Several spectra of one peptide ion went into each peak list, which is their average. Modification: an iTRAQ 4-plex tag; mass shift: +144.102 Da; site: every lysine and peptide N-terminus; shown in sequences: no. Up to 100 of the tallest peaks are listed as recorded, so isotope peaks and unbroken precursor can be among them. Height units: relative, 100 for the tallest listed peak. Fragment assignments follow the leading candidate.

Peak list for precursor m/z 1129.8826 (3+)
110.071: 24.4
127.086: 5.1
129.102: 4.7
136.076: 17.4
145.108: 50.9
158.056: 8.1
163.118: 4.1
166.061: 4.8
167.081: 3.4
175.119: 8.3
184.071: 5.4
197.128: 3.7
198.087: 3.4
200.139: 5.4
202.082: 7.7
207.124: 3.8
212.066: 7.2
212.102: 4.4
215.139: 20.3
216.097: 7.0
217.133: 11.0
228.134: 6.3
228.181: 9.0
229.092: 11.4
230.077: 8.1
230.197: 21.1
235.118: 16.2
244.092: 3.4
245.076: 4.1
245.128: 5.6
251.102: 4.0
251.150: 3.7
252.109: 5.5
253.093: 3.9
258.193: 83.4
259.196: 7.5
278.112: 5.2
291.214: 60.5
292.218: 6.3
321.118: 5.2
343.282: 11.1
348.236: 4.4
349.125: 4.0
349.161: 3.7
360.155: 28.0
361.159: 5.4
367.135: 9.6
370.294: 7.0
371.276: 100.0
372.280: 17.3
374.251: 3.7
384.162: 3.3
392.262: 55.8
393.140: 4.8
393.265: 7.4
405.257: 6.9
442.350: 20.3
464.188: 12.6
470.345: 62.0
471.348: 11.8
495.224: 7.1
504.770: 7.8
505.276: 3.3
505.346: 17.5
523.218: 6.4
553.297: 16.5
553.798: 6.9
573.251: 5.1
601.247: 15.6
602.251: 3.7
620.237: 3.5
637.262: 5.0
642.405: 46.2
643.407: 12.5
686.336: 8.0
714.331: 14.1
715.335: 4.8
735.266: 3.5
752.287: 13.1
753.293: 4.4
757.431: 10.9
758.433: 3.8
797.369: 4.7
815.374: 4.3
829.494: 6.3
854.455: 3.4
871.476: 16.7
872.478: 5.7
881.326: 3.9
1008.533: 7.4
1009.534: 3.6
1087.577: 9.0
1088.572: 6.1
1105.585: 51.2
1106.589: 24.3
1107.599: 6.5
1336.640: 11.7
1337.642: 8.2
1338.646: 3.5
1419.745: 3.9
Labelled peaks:
110.071	imm. H
136.076	imm. Y
145.108	cleaved tag
184.071	internal SN-H2O
197.128	internal VP
198.087	internal NT-H2O
200.139	internal NI-CO
202.082	internal SN
207.124	internal PH-CO
215.139	internal IT
216.097	internal NT
217.133	internal PF-CO
228.134	internal NI
230.077	internal ND
230.197	a1
235.118	internal PH
245.076	internal DE
245.128	internal PF
251.150	internal HI
252.109	internal HN
253.093	internal DH
258.193	b1
259.196	b1 M+1
278.112	internal YN
291.214	y1
292.218	y1 M+1
343.282	a2
349.161	internal PHN
360.155	internal PFD
361.159	internal PFD M+1
367.135	internal HND
371.276	b2
372.280	b2 M+1
374.251	y2-H2O
392.262	y2
393.140	internal DYN
393.265	y2 M+1
442.350	a3
464.188	internal PHND
470.345	b3
471.348	b3 M+1
504.770	y7++
505.276	y7++ M+1
505.346	y3
523.218	internal PFDY
553.297	y8++
553.798	y8++ M+1
601.247	internal PHNDH
602.251	internal PHNDH M+1
637.262	internal PFDYN
642.405	y4
643.407	y4 M+1
714.331	internal PHNDHI
715.335	internal PHNDHI M+1
752.287	internal PFDYND
753.293	internal PFDYND M+1
757.431	y5
758.433	y5 M+1
829.494	b6
854.455	y6-NH3
871.476	y6
872.478	y6 M+1
1008.533	y7
1009.534	y7 M+1
1087.577	y8-H2O
1088.572	y8-H2O M+1
1105.585	y8
1106.589	y8 M+1
1107.599	y8 M+2
1419.745	y11
Assignment: LIVPFDYNDESSNTNDSNIPHNDHITK, almost certain
Chemical formula: C141[13C]6H223N39[15N]2O51; Monoisotopic mass: 3386.6259 Da; Order not shown by the fragments: P4-D6, Y7-D16, S17-I19

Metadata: Sample from Plasmodium falciparum. These are HCD spectra.